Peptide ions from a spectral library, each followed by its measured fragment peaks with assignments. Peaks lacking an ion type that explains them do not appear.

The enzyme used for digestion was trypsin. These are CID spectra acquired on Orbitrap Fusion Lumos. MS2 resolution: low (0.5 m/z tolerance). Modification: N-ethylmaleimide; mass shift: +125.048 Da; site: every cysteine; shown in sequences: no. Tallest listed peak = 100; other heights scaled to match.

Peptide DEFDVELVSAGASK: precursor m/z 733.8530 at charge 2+
245.07 4 b2
305.11 12 y3
362.15 16 y4
392.08 8 b3
433.09 28 y5
502.15 9 y6-H2O
507.06 13 b4
520.12 100 y6
578.09 7 a5
587.99 10 b5-H2O
589.04 4 b5-H2O 13C
605.95 36 b5
611.61 13 y12 2+
619.12 40 y7
707.16 4 a6
717.18 14 b6-H2O
718.22 5 b6-H2O 13C
724.72 27 parent-H2O 2+
848.04 38 b7
849.13 7 b7 13C
861.28 51 y9
862.18 4 y9 13C
919.20 13 a8
929.22 8 b8-H2O
947.25 87 b8
960.30 15 y10
1034.27 29 b9
1075.38 23 y11
1087.33 17 b10-H2O
1105.44 6 b10
1162.44 19 b11
1222.59 14 y12
1233.35 11 b12
1320.44 6 b13
Chance of being right: 99%

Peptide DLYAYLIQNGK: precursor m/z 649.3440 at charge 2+
318.21 29 y3
391.99 19 b3
429.03 18 y4-NH3
446.11 57 y4
463.04 37 b4
535.10 45 y9 2+
559.03 62 y5
626.14 39 b5
627.02 19 b5 13C
640.33 100 parent-H2O 2+
672.14 47 y6
739.08 71 b6
835.11 66 y7
852.29 83 b7
906.33 44 y8
1069.26 24 y9
1094.31 9 b9
Chance of being right: 99%

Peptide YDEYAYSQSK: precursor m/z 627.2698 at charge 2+
251.19 13 a2
279.10 41 b2
344.09 2 y3-H2O
362.26 9 y3
390.14 3 b3-H2O
408.08 41 b3
449.10 79 y4
450.04 4 y4 13C
543.04 13 a4
571.07 39 b4
612.11 88 y5
613.19 4 y5 13C
618.31 32 parent-H2O 2+
642.00 25 b5
683.08 100 y6
684.12 4 y6 13C
787.08 11 b6-H2O
805.07 35 b6
846.23 82 y7
847.28 5 y7 13C
892.13 4 b7
957.19 11 y8-H2O
975.29 80 y8
1020.35 9 b8
1090.37 12 y9
1107.52 12 b9
Chance of being right: 99%

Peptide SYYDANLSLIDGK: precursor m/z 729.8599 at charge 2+
223.07 25 a2
251.07 12 b2
319.11 32 y3
414.07 14 b3
432.18 33 y4
528.97 6 b4
545.17 26 y5
600.09 13 b5
604.66 50 y11 2+
632.21 100 y6
714.02 10 b6
720.70 57 parent-H2O 2+
745.13 36 y7
809.20 8 b7-H2O
810.04 30 b7-NH3
810.97 6 b7-NH3 13C
827.00 39 b7
859.29 51 y8
896.17 6 b8-H2O
897.19 13 b8-NH3
914.18 9 b8
930.37 24 y9
1010.28 7 b9-NH3
1027.32 15 b9
1045.36 70 y10
1122.30 10 b10-H2O
1123.41 25 b10-NH3
1140.47 30 b10
1208.54 87 y11
1255.45 13 b11
Chance of being right: 99%

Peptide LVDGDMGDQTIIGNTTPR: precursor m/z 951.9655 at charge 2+
272.10 5 y2
373.13 10 y3
474.04 6 y4
499.95 4 b5
588.09 9 y5
631.00 4 b6
645.11 100 y6
646.05 7 y6 13C
741.17 4 y7-NH3
758.12 87 y7
759.20 6 y7 13C
802.98 11 b8
871.23 16 y8
872.19 2 y8 13C
903.26 3 a9
931.21 12 b9
972.45 21 y9
1014.18 7 b10-H2O
1014.99 3 b10-H2O 13C
1032.32 10 b10
1083.52 2 y10-NH3
1100.35 14 y10
1127.57 16 b11-H2O
1128.70 3 b11-H2O 13C
1145.29 22 b11
1215.55 5 y11
1240.62 17 b12-H2O
1241.61 3 b12-H2O 13C
1258.54 39 b12
1272.68 30 y12
1297.45 3 b13-H2O
1315.56 3 b13
1403.66 15 y13
1429.64 4 b14
1512.58 4 b15-H2O
1518.71 3 y14
1530.59 7 b15
1575.65 2 y15
1613.59 11 b16-H2O
1631.69 9 b16
1690.57 2 y16
Chance of being right: 99%